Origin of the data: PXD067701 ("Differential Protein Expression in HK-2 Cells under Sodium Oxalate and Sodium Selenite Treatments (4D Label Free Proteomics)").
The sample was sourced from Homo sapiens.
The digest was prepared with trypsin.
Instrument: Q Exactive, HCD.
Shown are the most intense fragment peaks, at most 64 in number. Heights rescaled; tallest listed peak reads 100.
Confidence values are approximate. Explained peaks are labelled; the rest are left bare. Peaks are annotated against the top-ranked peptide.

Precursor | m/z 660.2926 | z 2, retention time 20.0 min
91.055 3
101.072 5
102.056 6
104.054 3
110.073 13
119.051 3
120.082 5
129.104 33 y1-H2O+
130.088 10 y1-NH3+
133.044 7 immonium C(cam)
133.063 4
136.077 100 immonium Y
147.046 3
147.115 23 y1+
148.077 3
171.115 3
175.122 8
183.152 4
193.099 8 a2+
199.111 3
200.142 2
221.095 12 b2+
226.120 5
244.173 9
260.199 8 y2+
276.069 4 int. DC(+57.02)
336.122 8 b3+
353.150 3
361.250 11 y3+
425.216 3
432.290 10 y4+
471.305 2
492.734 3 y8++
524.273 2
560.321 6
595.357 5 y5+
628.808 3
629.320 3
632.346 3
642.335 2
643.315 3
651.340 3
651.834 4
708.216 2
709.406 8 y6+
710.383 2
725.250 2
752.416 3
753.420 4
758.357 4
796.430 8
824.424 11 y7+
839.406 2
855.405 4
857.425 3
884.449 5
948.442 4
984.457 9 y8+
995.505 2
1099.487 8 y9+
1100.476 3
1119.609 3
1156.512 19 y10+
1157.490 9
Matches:
#1 YGDC(+57.02)DNYATLK: 0.99
Calculated mass: 1318.5500 Da
Error: +15.7 ppm
Share of listed intensity explained: 62%
Bond coverage: 10 of 10
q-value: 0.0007
Source protein: U5 small nuclear ribonucleoprotein 40 kDa protein (SNRNP40, Q96DI7)
Position in protein: 96-106
Measured neutral mass: 1318.571 Da
Cleavage: one end was not made by the enzyme